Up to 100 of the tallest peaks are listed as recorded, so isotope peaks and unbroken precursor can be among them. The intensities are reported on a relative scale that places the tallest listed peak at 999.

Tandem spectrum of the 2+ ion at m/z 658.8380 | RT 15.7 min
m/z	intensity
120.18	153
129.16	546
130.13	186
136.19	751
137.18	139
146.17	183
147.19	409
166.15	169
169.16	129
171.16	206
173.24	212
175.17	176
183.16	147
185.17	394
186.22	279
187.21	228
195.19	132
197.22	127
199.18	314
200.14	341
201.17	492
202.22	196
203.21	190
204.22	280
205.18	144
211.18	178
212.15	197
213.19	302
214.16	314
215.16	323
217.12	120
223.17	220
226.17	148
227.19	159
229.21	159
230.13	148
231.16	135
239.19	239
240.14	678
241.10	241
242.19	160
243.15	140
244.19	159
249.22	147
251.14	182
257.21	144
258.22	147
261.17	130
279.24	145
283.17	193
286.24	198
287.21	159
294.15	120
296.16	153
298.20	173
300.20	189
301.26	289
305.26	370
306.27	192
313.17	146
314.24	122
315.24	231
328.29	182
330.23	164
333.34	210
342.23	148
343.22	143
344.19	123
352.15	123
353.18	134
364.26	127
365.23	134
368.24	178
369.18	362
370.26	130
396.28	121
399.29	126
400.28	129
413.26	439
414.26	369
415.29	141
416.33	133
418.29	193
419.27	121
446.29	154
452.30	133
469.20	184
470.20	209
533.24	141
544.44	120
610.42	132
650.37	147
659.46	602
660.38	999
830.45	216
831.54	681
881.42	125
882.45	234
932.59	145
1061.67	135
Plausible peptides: {"QQETPTVDITGK": "confident, 99%"}
Modifications: none | Mass error: -0.4 ppm | Bonds covered: 7 of 11 | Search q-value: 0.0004
Identified fragments:
m/z 240.14: b2-NH3+
m/z 129.16: y1-H2O+
m/z 147.19: y1+
m/z 305.26: y3+
m/z 369.18: b3-NH3+
m/z 204.22: y2+
m/z 239.19: b2-H2O+
m/z 830.45: y8+
m/z 470.20: b4-NH3+
m/z 418.29: y4+
m/z 469.20: b4-H2O+
m/z 368.24: b3-H2O+
m/z 229.21: a2+
m/z 257.21: b2+
m/z 533.24: y5+
m/z 370.26: b3-NH3+ isotope
m/z 400.28: y4-H2O+
m/z 881.42: b8-H2O+

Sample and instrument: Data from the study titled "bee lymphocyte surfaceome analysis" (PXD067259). Sample origin: Apis mellifera. Recorded for this sample: material: hemocytes; extract: cell-surface tryptic shaving peptides. The protein sample was treated with trypsin for digestion. The fragmentation method was HCD, and the measurements were made on Orbitrap Exploris 240. Fragments were measured at unit resolution, so match them within 0.5 m/z.